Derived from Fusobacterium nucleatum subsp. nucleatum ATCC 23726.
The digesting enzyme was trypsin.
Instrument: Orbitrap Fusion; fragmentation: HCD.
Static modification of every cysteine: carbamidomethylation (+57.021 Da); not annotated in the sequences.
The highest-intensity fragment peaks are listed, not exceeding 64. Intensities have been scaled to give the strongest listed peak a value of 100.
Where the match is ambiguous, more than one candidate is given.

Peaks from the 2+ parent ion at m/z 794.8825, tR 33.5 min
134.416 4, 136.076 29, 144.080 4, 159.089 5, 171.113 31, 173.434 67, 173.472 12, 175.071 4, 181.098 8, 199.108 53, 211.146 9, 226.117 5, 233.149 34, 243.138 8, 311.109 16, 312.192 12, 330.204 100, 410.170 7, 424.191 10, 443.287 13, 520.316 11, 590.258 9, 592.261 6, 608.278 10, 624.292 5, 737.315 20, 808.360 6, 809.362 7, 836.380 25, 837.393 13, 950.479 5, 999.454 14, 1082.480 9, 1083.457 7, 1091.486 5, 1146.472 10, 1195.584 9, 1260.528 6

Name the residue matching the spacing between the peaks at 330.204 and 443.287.
The two peaks differ by 113.083; this matches leucine or isoleucine (L/I), residue mass 113.084.

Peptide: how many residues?
Peptide length = 13 residues.

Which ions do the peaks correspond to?
233.149: y2
330.204: y3
443.287: y4
608.278: b5
737.315: b6
836.380: b7
999.454: b8
1146.472: b9
312.192: y3-H2O
590.258: b5-H2O
1082.480: b9-CH4SO
175.071: a2
171.113: internal PT-CO
181.098: internal PT-H2O
199.108: internal PT
211.146: internal LP
311.109: internal YM[Oxidation]
424.191: internal YM[Oxidation]L
136.076: Imm-Y

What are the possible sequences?
DSNKYEVYM[Oxidation]LPTL
Confidence in the match: 99%